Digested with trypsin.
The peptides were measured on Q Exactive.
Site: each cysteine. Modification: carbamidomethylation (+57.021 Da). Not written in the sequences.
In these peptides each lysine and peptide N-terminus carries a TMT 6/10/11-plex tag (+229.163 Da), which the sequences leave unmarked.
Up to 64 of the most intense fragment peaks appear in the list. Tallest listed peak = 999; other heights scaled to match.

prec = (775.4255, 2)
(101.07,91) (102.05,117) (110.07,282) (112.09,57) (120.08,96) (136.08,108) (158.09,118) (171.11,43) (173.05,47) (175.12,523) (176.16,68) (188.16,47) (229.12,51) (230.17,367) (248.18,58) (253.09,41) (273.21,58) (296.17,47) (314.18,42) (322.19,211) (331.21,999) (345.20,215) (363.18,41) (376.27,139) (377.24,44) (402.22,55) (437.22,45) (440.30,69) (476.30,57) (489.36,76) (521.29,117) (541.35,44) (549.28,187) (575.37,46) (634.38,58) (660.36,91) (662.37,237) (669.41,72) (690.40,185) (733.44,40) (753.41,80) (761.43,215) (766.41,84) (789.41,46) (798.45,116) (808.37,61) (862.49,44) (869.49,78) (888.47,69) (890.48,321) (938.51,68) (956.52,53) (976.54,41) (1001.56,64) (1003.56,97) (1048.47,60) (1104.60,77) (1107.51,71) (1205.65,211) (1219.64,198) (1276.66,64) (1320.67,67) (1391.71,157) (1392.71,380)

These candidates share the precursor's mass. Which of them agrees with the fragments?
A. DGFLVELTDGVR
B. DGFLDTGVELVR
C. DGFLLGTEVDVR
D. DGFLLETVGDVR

A, which is DGFLVELTDGVR.

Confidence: firm, 99%
Interpreted peaks: [(331.21, "y3"), (175.12, "y1"), (230.17, "intact tag"), (890.48, "b6"), (662.37, "b4"), (761.43, "b5"), (345.20, "b1"), (1205.65, "y11"), (1219.64, "b9"), (549.28, "b3"), (158.09, "y1-NH3"), (102.05, "immonium E"), (521.29, "a3"), (1003.56, "b7"), (120.08, "immonium F"), (660.36, "y6"), (766.41, "precursor-H2O++"), (1104.60, "b8"), (888.47, "y8"), (1001.56, "y9"), (1276.66, "b10"), (634.38, "a4"), (112.09, "immonium R-NH3"), (402.22, "b2"), (229.12, "int. VE"), (173.05, "int. DG"), (789.41, "y7"), (314.18, "y3-NH3"), (733.44, "a5")]